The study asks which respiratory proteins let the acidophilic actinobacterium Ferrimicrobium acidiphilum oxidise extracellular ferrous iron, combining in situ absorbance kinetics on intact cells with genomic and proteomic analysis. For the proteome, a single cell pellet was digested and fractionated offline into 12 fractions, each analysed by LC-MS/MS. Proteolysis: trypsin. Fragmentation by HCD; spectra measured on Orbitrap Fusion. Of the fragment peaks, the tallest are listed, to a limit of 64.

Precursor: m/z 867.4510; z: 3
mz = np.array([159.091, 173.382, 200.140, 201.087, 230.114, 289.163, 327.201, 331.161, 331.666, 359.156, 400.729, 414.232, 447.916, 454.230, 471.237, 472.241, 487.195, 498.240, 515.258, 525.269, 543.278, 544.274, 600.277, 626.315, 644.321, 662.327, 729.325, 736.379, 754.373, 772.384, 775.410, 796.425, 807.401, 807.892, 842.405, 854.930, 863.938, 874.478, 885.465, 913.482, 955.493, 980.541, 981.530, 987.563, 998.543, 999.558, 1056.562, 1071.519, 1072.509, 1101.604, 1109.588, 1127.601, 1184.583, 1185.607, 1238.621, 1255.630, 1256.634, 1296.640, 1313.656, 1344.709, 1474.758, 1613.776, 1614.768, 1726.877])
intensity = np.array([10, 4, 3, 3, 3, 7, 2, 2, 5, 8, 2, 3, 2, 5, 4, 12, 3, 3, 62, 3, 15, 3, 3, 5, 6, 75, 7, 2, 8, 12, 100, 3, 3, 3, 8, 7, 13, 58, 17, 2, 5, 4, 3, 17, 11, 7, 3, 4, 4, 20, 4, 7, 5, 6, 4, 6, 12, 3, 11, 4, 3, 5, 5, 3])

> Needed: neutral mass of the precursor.
Mass (neutral) 2599.331 Da, computed as (m/z − 1.00728) × 3.

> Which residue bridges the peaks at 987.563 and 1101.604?
Taking the difference yields 114.041, in agreement with asparagine (N), residue mass 114.043.

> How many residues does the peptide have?
Number of residues: 24.

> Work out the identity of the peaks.
289.163 y3
515.258 y5
662.327 y6
331.666 y6++
775.410 y7
874.478 y8
987.563 y9
1101.604 y10
1344.709 y12
230.114 b3
359.156 b4
472.241 b5
543.278 b6
644.321 b7
772.384 b8
885.465 b9
998.543 b10
1127.601 b11
1256.634 b12
1313.656 b13
1613.776 b15
1726.877 b16
454.230 b5-H2O
525.269 b6-H2O
626.315 b7-H2O
754.373 b8-H2O
980.541 b10-H2O
981.530 b10-NH3
1109.588 b11-H2O
1238.621 b12-H2O
1296.640 b13-NH3
331.161 a4
201.087 int AE
327.201 int NLV
414.232 int LATQ
471.237 int GWNL
487.195 int EGWN
159.091 immonium W
1614.768 b15 13C

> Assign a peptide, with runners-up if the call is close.
- ASAELATQLLEEGWNLVLFPEGGR - 0.99

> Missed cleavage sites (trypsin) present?
No missed sites.

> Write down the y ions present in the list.
y3, y5, y6, y7, y8, y9, y10 and y12.